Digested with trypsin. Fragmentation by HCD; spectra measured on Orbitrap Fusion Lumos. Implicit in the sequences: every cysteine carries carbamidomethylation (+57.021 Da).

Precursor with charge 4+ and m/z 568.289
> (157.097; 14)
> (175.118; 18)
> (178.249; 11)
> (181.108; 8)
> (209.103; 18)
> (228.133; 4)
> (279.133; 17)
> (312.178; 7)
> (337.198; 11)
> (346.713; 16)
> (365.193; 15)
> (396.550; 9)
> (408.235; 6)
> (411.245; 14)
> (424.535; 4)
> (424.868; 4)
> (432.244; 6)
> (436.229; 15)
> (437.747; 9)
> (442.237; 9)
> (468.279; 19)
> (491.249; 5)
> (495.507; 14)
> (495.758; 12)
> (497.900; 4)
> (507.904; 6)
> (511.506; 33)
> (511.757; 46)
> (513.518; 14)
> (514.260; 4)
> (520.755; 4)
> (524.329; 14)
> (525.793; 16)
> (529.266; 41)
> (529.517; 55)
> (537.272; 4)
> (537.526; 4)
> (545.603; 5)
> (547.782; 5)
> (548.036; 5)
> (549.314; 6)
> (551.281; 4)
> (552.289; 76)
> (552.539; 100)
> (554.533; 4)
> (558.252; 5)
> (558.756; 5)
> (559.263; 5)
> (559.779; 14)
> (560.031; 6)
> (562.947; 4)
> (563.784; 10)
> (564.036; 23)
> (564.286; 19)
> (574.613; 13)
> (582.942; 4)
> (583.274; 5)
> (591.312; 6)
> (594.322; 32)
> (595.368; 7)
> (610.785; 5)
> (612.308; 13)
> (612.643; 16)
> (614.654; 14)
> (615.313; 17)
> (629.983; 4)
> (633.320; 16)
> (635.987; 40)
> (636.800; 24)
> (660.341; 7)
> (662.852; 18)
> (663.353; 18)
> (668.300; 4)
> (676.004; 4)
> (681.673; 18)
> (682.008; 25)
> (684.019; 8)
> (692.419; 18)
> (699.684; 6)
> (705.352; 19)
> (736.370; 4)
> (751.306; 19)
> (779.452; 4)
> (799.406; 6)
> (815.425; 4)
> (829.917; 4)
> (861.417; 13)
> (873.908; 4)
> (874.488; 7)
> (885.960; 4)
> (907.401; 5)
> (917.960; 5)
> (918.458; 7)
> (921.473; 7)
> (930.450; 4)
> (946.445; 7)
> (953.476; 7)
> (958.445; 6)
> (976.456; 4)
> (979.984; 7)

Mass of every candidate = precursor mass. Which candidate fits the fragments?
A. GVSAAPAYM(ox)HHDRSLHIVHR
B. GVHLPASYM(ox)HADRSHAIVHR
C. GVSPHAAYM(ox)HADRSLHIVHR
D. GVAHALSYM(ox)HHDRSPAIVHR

Choice D (GVAHALSYM(ox)HHDRSPAIVHR).

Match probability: 99%
Fragment annotation:
* 157.097 = b2
* 175.118 = y1
* 228.133 = b3
* 312.178 = y2
* 337.198 = a4
* 346.713 = y6 2+
* 365.193 = b4
* 396.550 = y10 3+
* 408.235 = a5
* 411.245 = y3
* 436.229 = b5
* 442.237 = y11 3+
* 468.279 = y8 2+
* 491.249 = y12 3+
* 497.900 = b13 3+
* 511.506 = y17 4+
* 511.757 = y17 4+ isotope
* 524.329 = y4
* 525.793 = y9 2+
* 529.266 = y18 4+
* 529.517 = y18 4+ isotope
* 545.603 = y13 3+
* 549.314 = b6
* 552.289 = precursor-CH4SO 4+
* 552.539 = precursor-CH4SO 4+ isotope
* 559.263 = b15 3+
* 563.784 = precursor-H2O 4+
* 564.036 = precursor-NH3 4+
* 564.286 = precursor-NH3 4+ isotope
* 574.613 = y14 3+
* 582.942 = b16 3+
* 583.274 = b16 3+ isotope
* 594.322 = y10 2+
* 595.368 = y5
* 610.785 = b11 2+
* 612.308 = y15 3+
* 612.643 = y15 3+ isotope
* 635.987 = y16 3+
* 662.852 = y11 2+
* 663.353 = y11 2+ isotope
* 668.300 = b12 2+
* 681.673 = y17 3+
* 682.008 = y17 3+ isotope
* 692.419 = y6
* 705.352 = y18 3+
* 736.370 = y12 2+
* 779.452 = y7
* 799.406 = b8
* 861.417 = y14 2+
* 873.908 = b16 2+
* 885.960 = y15-CH4SO 2+
* 917.960 = y15 2+
* 918.458 = y15 2+ isotope
* 921.473 = y16-CH4SO 2+
* 930.450 = b17 2+
* 946.445 = b9
* 953.476 = y16 2+
* 979.984 = b18 2+